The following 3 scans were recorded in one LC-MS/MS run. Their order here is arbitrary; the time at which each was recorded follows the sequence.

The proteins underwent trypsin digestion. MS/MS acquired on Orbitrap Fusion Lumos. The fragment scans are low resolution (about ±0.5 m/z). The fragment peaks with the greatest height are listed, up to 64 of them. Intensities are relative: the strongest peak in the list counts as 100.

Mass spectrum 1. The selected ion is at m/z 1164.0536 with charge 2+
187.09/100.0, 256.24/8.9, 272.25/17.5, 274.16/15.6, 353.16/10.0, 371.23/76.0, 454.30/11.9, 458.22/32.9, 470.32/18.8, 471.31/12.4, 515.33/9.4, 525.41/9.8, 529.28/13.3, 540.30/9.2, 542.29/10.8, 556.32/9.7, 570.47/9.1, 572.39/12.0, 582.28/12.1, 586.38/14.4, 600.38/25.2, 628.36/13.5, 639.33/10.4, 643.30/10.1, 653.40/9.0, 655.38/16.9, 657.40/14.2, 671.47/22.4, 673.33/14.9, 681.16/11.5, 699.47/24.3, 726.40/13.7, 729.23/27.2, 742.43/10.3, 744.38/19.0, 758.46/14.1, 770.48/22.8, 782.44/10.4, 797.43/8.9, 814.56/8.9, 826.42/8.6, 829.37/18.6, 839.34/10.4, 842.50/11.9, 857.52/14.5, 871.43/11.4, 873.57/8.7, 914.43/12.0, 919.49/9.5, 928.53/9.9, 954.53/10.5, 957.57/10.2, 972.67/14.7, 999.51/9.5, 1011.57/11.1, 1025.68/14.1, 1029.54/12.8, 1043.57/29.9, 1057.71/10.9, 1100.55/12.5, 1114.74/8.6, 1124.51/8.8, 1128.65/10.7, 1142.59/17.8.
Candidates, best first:
- VAEAVTGAASDAVADAGAAEAASPSPA (near certain, 99%)
Explained peaks: y2 187.09; y4 or b4 371.23; y5 458.22; b12 1043.57; y8 729.23; y7 600.38; b8 699.47; b9 770.48; a8 671.47; b5 470.32; a10 829.37; b13 1142.59; a3 272.25; y3 274.16; b10 857.52; b7 628.36; y6 529.28; y7-H2O 582.28; y10 871.43; b11-H2O 954.53; y9-H2O 782.44; a9 742.43; b4-H2O or y4-H2O 353.16; y11 928.53; y12 999.51; b13-H2O 1124.51
Retention time: 32.4 min

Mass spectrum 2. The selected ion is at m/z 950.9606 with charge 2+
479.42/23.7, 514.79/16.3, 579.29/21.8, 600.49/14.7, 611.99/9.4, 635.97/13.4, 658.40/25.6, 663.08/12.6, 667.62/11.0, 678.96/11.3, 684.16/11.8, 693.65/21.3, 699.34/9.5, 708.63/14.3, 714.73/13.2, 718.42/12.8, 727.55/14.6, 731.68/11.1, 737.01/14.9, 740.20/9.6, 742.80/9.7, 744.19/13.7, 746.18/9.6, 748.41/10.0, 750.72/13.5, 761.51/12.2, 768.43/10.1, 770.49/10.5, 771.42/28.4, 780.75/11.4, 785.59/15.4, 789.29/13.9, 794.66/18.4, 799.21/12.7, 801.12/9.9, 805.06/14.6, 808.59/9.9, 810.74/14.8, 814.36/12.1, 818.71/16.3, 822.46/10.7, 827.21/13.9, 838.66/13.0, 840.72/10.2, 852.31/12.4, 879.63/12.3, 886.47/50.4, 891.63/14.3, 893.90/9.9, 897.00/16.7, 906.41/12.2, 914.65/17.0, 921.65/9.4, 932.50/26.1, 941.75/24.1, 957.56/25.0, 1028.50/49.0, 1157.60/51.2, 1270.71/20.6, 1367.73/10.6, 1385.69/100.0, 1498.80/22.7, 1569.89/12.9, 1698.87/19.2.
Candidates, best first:
- REDAADLDAAELDIAELA (near certain, 99%)
Explained peaks: b13 1385.69; b11 1157.60; b8 886.47; b10 1028.50; b7 771.42; b6 658.40; b9 957.56; b9 2+ 479.42; b14 1498.80; b12 1270.71; b16 1698.87; b15 2+ 785.59; b15 1569.89; b13-H2O 1367.73
Retention time: 39.2 min

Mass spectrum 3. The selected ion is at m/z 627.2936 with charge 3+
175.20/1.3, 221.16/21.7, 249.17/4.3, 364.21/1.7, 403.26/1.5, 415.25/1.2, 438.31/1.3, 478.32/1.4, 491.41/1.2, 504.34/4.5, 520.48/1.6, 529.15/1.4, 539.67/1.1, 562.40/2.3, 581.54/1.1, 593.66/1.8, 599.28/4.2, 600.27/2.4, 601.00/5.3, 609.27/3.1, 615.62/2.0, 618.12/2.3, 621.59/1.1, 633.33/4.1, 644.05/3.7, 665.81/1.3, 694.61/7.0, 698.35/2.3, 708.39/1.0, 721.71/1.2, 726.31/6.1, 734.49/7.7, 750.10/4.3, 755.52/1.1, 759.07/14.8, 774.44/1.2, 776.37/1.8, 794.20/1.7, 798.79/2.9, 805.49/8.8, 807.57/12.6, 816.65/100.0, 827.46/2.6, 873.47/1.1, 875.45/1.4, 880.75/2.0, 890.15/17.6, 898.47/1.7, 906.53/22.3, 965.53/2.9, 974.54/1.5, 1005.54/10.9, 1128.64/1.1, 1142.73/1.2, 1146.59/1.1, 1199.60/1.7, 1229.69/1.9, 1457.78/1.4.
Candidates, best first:
- TFDETSH(+57.02)VTATETVER (very likely, 85%)
Explained peaks: y14 2+ 816.65; y8 906.53; a2 221.16; y15 2+ 890.15; y13 2+ 759.07; y14-H2O 2+ 807.57; y9 1005.54; y7 805.49; y6 734.49; y12 2+ 694.61; y4 504.34; y13-H2O 2+ 750.10; b2 249.17; y5 633.33; y11 2+ 644.05; b10 1146.59
Retention time: 25.3 min